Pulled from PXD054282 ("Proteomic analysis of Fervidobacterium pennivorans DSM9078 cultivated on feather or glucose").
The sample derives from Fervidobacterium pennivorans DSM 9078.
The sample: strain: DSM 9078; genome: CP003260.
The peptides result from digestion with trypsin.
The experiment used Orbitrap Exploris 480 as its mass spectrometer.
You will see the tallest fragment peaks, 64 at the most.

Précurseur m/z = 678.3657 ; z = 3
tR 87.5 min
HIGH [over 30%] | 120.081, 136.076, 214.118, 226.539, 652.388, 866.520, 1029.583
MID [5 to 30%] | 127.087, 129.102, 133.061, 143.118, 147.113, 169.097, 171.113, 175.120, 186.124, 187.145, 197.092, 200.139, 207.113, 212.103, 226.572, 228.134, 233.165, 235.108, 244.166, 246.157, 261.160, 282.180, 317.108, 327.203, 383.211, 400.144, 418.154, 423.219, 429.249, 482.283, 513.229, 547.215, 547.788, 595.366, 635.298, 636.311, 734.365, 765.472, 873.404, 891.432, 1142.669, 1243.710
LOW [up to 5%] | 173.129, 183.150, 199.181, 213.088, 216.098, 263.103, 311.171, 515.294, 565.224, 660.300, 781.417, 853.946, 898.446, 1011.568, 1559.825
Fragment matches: 175.120 (y1 +R); 246.157 (y2 +A); 383.211 (y3 +H); 482.283 (y4 +V); 595.366 (y5 +I); 652.388 (y6 +G); 765.472 (y7 +L); 866.520 (y8 +T); 1029.583 (y9 +Y); 515.294 (y9^2); 1142.669 (y10 +I); 1243.710 (y11 +T); 1559.825 (y14 +SDN); 853.946 (y15^2 +F); 214.118 (b2 +VN); 327.203 (b3 +L); 891.432 (b8); 1011.568 (y9-18); 197.092 (b2-17); 873.404 (b8-18); 186.124 (a2); 143.118 (internal LG-28); 171.113 (internal LG); 200.139 (internal NL-28); 207.113 (internal FS-28); 216.098 (internal NT); 228.134 (internal NL); 233.165 (internal LF-28); 235.108 (internal FS); 261.160 (internal LF); 317.108 (internal SDN); 418.154 (internal SDNT); 120.081 (imm(F)); 136.076 (imm(Y))
Proposed sequence: VNLFSDNTIYTLGIVHAR
Est. probability: 99%
Monoisotopic mass: 2032.0742 Da | Explained intensity: 73% | Cleavages seen: 14 of 17 | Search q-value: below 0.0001 | From protein: Glutamine amidotransferase (Ferpe_0581, H9UB19)